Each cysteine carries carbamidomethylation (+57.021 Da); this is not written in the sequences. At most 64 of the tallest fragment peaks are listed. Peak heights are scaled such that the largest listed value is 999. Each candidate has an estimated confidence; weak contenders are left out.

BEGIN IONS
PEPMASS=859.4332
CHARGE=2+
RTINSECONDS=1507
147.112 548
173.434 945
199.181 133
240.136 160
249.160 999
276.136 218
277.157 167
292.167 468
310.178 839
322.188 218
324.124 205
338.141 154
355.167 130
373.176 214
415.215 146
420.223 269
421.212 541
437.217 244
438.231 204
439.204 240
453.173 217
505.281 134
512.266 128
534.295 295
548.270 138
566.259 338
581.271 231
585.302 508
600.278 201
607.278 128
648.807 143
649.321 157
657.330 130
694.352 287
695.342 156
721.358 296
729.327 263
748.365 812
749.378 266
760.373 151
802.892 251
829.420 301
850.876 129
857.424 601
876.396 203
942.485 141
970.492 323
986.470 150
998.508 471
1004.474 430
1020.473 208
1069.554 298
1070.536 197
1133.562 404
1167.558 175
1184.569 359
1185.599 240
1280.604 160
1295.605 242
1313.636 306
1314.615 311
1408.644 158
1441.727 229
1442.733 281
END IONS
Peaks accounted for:
  147.11 y1+
  310.18 y2+
  438.23 y3+
  585.30 y4+
  748.37 y5+
  998.51 y7+
  1069.55 y8+
  1184.57 y9+
  1313.64 y10+
  1441.73 y11+
  721.36 y11++
  802.89 y12++
  277.16 b2+
  534.30 b4+
  649.32 b5+
  857.42 b7+
  970.49 b8+
  1133.56 b9+
  292.17 y2-H2O+
  420.22 y3-H2O+
  421.21 y3-NH3+
  1167.56 y9-NH3+
  1295.61 y10-H2O+
  648.81 y10-NH3++
  249.16 a2+
  829.42 a7+
  276.14 internal-FQ
  322.19 internal-AHL
  437.22 internal-DAHL
  453.17 internal-EDAH
  1442.73 y11+ isotope
Match: IYKEDAHLYFQYK
Posterior probability: 99%
Mods: none
Elemental formula: C83H116N18O22
Mass error: +0.4 ppm
Intensity explained: 61%
Neutral mass: 1716.852 Da

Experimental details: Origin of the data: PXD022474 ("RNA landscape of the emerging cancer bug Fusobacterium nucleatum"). The sample derives from Fusobacterium nucleatum subsp. nucleatum ATCC 23726. Recorded for this sample: strain: ATCC 23726. Peptides were generated by digestion with trypsin. Spectra were acquired by HCD fragmentation; the instrument was Orbitrap Fusion.